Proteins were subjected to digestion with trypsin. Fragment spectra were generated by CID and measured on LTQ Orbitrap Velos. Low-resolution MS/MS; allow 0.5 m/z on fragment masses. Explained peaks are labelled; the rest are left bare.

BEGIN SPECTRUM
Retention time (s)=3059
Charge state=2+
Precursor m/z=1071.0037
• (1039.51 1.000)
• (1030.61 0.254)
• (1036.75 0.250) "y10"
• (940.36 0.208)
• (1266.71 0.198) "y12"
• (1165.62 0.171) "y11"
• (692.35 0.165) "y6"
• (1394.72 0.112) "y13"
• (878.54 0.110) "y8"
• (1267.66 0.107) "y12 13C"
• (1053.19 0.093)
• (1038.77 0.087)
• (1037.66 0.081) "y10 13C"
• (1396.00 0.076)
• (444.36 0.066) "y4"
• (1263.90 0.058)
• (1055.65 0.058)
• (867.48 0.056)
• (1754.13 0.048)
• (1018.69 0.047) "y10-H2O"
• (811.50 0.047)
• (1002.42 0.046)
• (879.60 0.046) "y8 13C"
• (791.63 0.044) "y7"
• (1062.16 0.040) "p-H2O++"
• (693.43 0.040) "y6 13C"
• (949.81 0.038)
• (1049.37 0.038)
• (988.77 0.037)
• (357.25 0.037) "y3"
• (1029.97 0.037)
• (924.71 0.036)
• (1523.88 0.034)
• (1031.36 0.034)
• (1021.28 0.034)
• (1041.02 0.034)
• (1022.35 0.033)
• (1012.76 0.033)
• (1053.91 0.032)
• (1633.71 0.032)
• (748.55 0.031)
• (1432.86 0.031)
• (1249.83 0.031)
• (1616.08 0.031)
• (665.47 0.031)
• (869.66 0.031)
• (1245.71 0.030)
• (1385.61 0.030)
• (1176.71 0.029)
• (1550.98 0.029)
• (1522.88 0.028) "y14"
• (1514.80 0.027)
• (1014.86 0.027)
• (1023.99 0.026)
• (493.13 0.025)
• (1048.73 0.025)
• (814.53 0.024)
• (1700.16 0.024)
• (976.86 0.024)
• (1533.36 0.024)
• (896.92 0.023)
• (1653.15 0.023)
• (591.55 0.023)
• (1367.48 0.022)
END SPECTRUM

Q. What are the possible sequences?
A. M[Oxidation]PSGTEQQTEGTSVTFSPLK
Confidence: 0.99
Close rivals: -

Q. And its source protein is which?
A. BCL-6 corepressor-like protein 1 (BCORL1, Q5H9F3), residues 583 to 602.

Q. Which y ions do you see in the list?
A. y3, y4, y6, y7, y8, y10, y11, y12, y13 and y14.

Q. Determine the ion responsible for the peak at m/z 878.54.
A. The peak at m/z 878.54 comes from y8, that is, the last 8 residues (SVTFSPLK), charge 1+.